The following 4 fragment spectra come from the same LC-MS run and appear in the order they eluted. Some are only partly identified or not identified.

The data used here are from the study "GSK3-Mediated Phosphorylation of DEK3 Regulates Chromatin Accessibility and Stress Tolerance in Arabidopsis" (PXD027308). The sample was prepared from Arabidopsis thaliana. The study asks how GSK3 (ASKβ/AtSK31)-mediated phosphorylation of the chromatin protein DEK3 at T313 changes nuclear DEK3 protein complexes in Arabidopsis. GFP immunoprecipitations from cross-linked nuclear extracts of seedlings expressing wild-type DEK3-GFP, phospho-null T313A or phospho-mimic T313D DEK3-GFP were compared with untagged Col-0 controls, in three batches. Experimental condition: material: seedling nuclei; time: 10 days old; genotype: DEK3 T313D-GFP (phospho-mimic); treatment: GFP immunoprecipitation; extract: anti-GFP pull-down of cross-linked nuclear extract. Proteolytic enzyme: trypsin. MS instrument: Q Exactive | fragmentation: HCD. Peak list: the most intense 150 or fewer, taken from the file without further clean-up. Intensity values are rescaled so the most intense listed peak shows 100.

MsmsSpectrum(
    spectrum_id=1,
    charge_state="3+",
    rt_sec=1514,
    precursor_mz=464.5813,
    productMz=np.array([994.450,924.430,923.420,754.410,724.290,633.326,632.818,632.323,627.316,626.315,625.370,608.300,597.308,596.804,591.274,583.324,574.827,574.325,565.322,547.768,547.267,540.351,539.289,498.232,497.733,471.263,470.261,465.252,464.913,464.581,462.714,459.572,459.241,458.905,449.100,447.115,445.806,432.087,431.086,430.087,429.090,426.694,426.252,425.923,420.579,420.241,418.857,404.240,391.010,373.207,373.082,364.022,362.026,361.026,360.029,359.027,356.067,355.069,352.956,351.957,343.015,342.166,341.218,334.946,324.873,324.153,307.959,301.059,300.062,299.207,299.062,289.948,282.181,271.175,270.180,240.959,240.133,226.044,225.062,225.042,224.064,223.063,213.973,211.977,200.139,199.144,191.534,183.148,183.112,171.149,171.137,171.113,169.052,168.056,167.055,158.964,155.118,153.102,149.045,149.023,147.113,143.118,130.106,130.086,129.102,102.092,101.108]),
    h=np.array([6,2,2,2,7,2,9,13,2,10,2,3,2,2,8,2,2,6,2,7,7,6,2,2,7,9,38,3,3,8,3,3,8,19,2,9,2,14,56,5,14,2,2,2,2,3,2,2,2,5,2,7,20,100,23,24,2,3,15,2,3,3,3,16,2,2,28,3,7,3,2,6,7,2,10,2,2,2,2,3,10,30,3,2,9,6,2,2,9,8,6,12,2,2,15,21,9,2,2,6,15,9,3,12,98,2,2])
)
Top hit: KAVVAAKSS[+79.9663]PPEK, 85% / KAVVAAKS[+79.9663]SPPEK, 15%
Localization is not certain.
Peak assignments for the leading candidate: 147.113 y1, 373.207 y3, 470.261 y4, 724.290 y6, 426.694 y7++, 923.420 y8, 994.450 y9, 497.733 y9++, 547.267 y10++, 596.804 y11++, 632.323 y12++, 200.139 b2, 299.207 b3, 540.351 b6, 129.102 y1-H2O, 130.086 y1-NH3, 626.315 y6-H3PO4, 754.410 y7-H3PO4, 183.112 b2-NH3, 282.181 b3-NH3, 574.325 b12-H3PO4++, 101.108 a1, 458.905 p-NH3+++, 464.581 p+++, 270.180 int AVV, 271.175 int AAK, 324.153 int PPE, 341.218 int AVVA, 130.106 y1-H2O 13C, 459.241 p-NH3+++ 13C, 459.572 p-NH3+++ 13C2, 464.913 p+++ 13C, 465.252 p+++ 13C2, 471.263 y4 13C, 498.232 y9++ 13C, 547.768 y10++ 13C, 574.827 b12-H3PO4++ 13C, 597.308 y11++ 13C, 627.316 y6-H3PO4 13C, 924.430 y8 13C

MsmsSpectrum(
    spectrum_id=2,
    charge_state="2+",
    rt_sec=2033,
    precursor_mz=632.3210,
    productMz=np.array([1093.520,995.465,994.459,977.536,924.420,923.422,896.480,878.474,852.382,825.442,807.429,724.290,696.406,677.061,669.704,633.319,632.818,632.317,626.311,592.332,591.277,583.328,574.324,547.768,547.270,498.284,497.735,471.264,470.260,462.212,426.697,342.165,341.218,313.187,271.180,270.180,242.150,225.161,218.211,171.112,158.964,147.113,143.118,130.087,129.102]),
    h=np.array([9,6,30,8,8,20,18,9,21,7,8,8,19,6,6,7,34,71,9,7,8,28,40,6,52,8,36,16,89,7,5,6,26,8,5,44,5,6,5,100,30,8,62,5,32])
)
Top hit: AVVAAKSS[+79.9663]PPEK, 75% / AVVAAKS[+79.9663]SPPEK, 20%
Localization is not certain.
Peak assignments for the leading candidate: 147.113 y1, 470.260 y4, 724.290 y6, 852.382 y7, 426.697 y7++, 923.422 y8, 462.212 y8++, 994.459 y9, 497.735 y9++, 1093.520 y10, 547.270 y10++, 171.112 b2, 270.180 b3, 341.218 b4, 129.102 y1-H2O, 130.087 y1-NH3, 626.311 y6-H3PO4, 825.442 y8-H3PO4, 896.480 y9-H3PO4, 498.284 y10-H3PO4++, 696.406 b8-H3PO4, 143.118 a2, 583.328 p-H3PO4++, 632.317 p++, 242.150 int VAA, 471.264 y4 13C, 547.768 y10++ 13C, 632.818 p++ 13C, 633.319 p++ 13C2, 924.420 y8 13C, 995.465 y9 13C

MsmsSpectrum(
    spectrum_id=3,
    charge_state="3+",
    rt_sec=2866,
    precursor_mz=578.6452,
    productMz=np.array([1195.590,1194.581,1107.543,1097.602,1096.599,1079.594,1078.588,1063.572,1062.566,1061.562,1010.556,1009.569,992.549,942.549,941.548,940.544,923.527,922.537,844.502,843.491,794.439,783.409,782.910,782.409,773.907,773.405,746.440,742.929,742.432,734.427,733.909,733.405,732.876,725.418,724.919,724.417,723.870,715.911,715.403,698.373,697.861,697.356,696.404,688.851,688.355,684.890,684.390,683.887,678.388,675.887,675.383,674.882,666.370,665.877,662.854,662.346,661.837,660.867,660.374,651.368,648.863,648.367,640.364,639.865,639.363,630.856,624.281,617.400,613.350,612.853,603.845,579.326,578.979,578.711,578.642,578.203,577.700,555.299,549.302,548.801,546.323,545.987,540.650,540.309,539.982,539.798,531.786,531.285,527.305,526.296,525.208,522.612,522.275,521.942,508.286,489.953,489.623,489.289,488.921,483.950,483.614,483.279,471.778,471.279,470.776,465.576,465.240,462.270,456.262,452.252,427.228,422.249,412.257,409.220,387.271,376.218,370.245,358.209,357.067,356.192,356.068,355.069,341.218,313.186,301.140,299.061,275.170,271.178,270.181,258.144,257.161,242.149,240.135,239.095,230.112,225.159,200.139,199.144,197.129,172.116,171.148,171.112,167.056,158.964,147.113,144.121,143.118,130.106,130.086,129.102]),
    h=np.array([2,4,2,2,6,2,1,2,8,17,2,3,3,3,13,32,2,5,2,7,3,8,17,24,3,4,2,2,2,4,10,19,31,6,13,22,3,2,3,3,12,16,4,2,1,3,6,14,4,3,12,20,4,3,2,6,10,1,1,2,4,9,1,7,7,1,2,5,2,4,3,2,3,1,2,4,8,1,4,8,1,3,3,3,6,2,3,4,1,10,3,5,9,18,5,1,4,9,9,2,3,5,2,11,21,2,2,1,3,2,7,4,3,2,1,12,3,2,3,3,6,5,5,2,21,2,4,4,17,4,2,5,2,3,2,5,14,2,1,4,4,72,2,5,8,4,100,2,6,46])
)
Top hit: AVVAAKSS[+79.9663]PPEKITQK, 95%
Peak assignments: 147.113 y1, 275.170 y2, 376.218 y3, 617.400 y5, 746.440 y6, 843.491 y7, 422.249 y7++, 940.544 y8, 470.776 y8++, 1107.543 y9, 1194.581 y10, 661.837 y11++, 697.356 y12++, 732.876 y13++, 488.921 y13+++, 782.409 y14++, 521.942 y14+++, 171.112 b2, 270.181 b3, 341.218 b4, 412.257 b5, 129.102 y1-H2O, 130.086 y1-NH3, 257.161 y2-H2O, 258.144 y2-NH3, 358.209 y3-H2O, 922.537 y8-H2O, 1009.569 y9-H3PO4, 1096.599 y10-H3PO4, 548.801 y10-H3PO4++, 612.853 y11-H3PO4++, 648.367 y12-H3PO4++, 688.355 y12-H2O++, 683.887 y13-H3PO4++, 723.870 y13-H2O++, 773.405 y14-H2O++, 696.404 b8-H3PO4, 143.118 a2, 545.987 p-H3PO4+++, 578.642 p+++, 171.148 int VV-CO, 199.144 int VV, 200.139 int AK, 230.112 int TQ, 242.149 int VAA, 271.178 int AAK, 370.245 int VAAK, 452.252 int PPEK, 130.106 y1-H2O 13C, 144.121 a2 13C, 172.116 b2 13C, 471.279 y8++ 13C, 471.778 y8++ 13C2, 522.275 y14+++ 13C, 522.612 y14+++ 13C2, 546.323 p-H3PO4+++ 13C, 549.302 y10-H3PO4++ 13C, 578.979 p+++ 13C, 613.350 y11-H3PO4++ 13C, 648.863 y12-H3PO4++ 13C, 684.390 y13-H3PO4++ 13C, 684.890 y13-H3PO4++ 13C2, 697.861 y12++ 13C, 773.907 y14-H2O++ 13C, 782.910 y14++ 13C, 783.409 y14++ 13C2, 844.502 y7 13C, 941.548 y8 13C, 942.549 y8 13C2, 1097.602 y10-H3PO4 13C, 1195.590 y10 13C

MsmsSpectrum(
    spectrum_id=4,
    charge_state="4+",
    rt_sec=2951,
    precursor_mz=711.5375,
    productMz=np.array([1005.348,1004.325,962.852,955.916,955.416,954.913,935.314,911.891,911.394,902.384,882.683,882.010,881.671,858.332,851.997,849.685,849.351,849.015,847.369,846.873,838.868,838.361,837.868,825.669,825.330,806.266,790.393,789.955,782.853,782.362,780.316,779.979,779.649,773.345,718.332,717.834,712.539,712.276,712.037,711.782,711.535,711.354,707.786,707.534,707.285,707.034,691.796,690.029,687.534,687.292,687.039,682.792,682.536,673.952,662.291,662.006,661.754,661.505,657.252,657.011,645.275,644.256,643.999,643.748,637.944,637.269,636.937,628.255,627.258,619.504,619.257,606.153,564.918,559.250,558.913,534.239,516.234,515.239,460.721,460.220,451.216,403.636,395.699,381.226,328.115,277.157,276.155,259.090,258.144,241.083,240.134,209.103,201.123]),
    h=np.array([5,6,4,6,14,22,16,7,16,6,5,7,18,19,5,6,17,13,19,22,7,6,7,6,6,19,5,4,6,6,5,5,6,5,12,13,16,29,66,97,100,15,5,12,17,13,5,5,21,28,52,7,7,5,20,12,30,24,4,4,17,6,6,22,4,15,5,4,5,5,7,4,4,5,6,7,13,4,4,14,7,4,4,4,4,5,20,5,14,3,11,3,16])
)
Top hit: SLAHS[+79.9663]DDESEEEKEEEEKQEEEK, 85% / S[+79.9663]LAHSDDESEEEKEEEEKQEEEK, 10%
Localization is not certain.
Peak assignments for the leading candidate: 276.155 y2, 534.239 y4, 662.291 y5, 790.393 y6, 395.699 y6++, 460.220 y7++, 717.834 y11++, 782.362 y12++, 846.873 y13++, 564.918 y13+++, 911.394 y14++, 954.913 y15++, 636.937 y15+++, 643.748 y20++++, 881.671 y21+++, 661.505 y21++++, 201.123 b2, 806.266 b7, 403.636 b7++, 935.314 b8, 962.852 b16++, 258.144 y2-H2O, 516.234 y4-H2O, 645.275 y5-NH3, 451.216 y7-H2O++, 773.345 y12-H2O++, 837.868 y13-H2O++, 902.384 y14-H2O++, 1004.325 b9-H2O, 687.039 p-H3PO4++++, 707.034 p-H2O++++, 707.285 p-NH3++++, 711.535 p++++, 209.103 int AH, 241.083 int EE-H2O, 259.090 int EE, 277.157 y2 13C, 460.721 y7++ 13C, 643.999 y20++++ 13C, 661.754 y21++++ 13C, 662.006 y21++++ 13C2, 687.292 p-H3PO4++++ 13C, 707.534 p-NH3++++ 13C, 707.786 p-NH3++++ 13C2, 711.782 p++++ 13C, 712.037 p++++ 13C2, 718.332 y11++ 13C, 847.369 y13++ 13C, 882.010 y21+++ 13C, 911.891 y14++ 13C, 955.416 y15++ 13C, 955.916 y15++ 13C2